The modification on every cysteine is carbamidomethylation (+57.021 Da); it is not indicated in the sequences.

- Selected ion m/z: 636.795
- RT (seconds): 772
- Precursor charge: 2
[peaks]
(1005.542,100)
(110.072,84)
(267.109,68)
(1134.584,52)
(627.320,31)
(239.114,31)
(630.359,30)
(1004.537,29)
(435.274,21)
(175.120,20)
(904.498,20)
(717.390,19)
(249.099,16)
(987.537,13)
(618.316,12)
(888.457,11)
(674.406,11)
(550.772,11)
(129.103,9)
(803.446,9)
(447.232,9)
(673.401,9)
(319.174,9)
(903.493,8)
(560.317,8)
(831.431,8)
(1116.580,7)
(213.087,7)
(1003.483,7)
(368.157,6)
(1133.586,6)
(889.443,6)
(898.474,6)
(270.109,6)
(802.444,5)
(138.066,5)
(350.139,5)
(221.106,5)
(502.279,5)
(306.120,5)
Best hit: N(+0.98)GPDGNSPTLSGR (prob. 98%)
Chemical formula: C50H81N17O22 | Calculated monoisotopic mass: 1271.5742 Da | Backbone bonds with an ion: 8 of 12 | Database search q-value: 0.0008 | Source protein: Cubilin (cubn, A0A8M9PME6) | Organism: Danio rerio
Peak annotations: 175.120 is y1; 319.174 is y3; 630.359 is y6; 717.390 is y7; 831.431 is y8; 888.457 is y9; 1003.483 is y10; 550.772 is y11²⁺; 270.109 is b3

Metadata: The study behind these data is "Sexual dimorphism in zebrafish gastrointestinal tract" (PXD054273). The material is from Danio rerio. Experimental condition: material: gastrointestinal tract. Enzymatic digestion was performed using trypsin. Mass spectrometer Q Exactive HF, fragmentation HCD.